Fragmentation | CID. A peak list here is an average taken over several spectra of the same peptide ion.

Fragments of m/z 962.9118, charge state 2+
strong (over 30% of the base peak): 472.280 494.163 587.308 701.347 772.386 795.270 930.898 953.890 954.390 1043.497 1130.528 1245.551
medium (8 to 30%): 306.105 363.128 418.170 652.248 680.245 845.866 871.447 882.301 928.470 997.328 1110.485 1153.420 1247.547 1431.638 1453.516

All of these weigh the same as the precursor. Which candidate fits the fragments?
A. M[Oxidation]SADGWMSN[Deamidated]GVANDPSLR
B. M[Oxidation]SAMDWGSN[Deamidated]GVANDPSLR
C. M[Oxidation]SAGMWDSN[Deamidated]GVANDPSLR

M[Oxidation]SAGMWDSN[Deamidated]GVANDPSLR (C).

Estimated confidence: probable, 95%
Labelled peaks:
306.105	b_3
363.128	b_4
472.280	y_4
494.163	b_5
587.308	y_5
652.248	a_6
680.245	b_6
701.347	y_6
772.386	y_7
795.270	b_7
845.866	y_16(2+)
871.447	y_8
882.301	b_8
928.470	y_9
930.898	parent-CH4SO(2+)
953.890	parent-H2O(2+)
954.390	parent-NH3(2+)
997.328	b_9
1043.497	y_10
1130.528	y_11
1153.420	b_11
1245.551	y_12
1431.638	y_13
1453.516	b_14